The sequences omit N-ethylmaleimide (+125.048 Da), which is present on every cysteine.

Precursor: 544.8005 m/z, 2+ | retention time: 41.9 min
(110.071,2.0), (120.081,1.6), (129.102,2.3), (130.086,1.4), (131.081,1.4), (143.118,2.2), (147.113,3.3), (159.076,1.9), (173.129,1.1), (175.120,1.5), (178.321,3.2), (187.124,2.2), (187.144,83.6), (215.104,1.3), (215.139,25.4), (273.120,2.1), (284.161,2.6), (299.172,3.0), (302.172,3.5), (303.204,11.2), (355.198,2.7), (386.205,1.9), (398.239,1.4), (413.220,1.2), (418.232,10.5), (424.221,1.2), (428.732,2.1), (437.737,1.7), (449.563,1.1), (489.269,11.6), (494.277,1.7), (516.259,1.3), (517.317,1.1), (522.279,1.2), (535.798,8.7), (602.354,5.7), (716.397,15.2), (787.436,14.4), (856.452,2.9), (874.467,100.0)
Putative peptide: TLSANLAN[+0.9840]GVK
Chance of being right: 99%
Formula: C46H81N13O17
Theoretical neutral mass: 1087.5873 Da
Bond coverage: 9 of 10
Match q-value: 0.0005
Measured neutral mass: 1087.586 Da
Peak identities:
| m/z | ion |
|---|---|
| 874.467 | y9 |
| 187.144 | a2 |
| 215.139 | b2 |
| 716.397 | y7 |
| 787.436 | y8 |
| 489.269 | y5 |
| 303.204 | y3 |
| 418.232 | y4 |
| 535.798 | p-H2O^2 |
| 602.354 | y6 |
| 302.172 | b3 |
| 147.113 | y1 |
| 299.172 | internal-ANL |
| 856.452 | y9-H2O |
| 355.198 | b4-H2O |
| 284.161 | b3-H2O |
| 129.102 | y1-H2O |
| 428.732 | y9-H2O^2 |
| 273.120 | internal-SAN |
| 386.205 | internal-LSAN |
| 159.076 | internal-SA |
| 494.277 | y10^2 |
| 437.737 | y9^2 |
| 130.086 | y1-NH3 |
| 131.081 | internal-SA-CO |

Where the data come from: The study's record names Yarrowia lipolytica and Rhodotorula toruloides. Conditions of this sample: strain: IFO0880; material: cells; method: label-free data-dependent acquisition, Orbitrap Fusion Lumos. Proteins were proteolysed with trypsin. The fragments were produced by HCD.